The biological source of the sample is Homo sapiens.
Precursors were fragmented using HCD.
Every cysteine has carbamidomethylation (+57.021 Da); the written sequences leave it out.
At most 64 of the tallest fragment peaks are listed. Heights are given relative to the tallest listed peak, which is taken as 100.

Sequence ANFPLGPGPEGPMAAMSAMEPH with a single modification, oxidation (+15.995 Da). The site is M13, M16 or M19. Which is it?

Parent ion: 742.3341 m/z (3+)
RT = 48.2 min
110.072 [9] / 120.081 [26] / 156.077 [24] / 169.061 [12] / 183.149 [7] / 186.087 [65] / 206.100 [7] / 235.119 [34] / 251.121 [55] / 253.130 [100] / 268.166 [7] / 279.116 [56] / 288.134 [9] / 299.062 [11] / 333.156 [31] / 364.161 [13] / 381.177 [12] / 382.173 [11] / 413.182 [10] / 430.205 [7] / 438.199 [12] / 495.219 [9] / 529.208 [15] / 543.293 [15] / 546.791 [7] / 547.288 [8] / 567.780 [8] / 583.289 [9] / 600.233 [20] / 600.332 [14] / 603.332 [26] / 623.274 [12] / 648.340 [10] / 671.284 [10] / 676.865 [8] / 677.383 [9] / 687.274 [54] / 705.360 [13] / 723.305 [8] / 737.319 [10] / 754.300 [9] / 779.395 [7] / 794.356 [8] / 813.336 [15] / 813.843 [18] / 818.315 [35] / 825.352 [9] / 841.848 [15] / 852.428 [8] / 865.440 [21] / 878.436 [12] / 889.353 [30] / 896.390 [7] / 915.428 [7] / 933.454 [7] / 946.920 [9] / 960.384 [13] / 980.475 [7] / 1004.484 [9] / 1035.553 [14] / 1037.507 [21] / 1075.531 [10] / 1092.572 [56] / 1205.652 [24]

M19 is the site: ANFPLGPGPEGPMAAMSAM[Oxidation]EPH. y4+ at 529.208, y5+ at 600.233 and y6+ at 687.274 can be explained by M19 but not by M16. Looking at y6+ at 687.274, y7+ at 818.315 and y8+ at 889.353, the match is with M19, not with M13.

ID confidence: 0.99
Peak assignments: imm. H at 110.072 | imm. F at 120.081 | y1+ at 156.077 | b2-NH3+ at 169.061 | b2+ at 186.087 | y2-H2O+ at 235.119 | y2+ at 253.130 | int PLG at 268.166 | b3+ at 333.156 | y3-H2O+ at 364.161 | int PGPE at 381.177 | y3+ at 382.173 | b4-NH3+ at 413.182 | b4+ at 430.205 | int PGPEG at 438.199 | y4+ at 529.208 | b5+ at 543.293 | b6-NH3+ at 583.289 | y5+ at 600.233 | y6-CH4SO+ at 623.274 | y6+ at 687.274 | y16++ at 813.336 | y16++ isotope at 813.843 | y7+ at 818.315 | y8-CH4SO+ at 825.352 | y17++ at 841.848 | y8+ at 889.353 | y9-CH4SO+ at 896.390 | y19++ at 946.920 | y9+ at 960.384 | b10+ at 980.475 | b11+ at 1037.507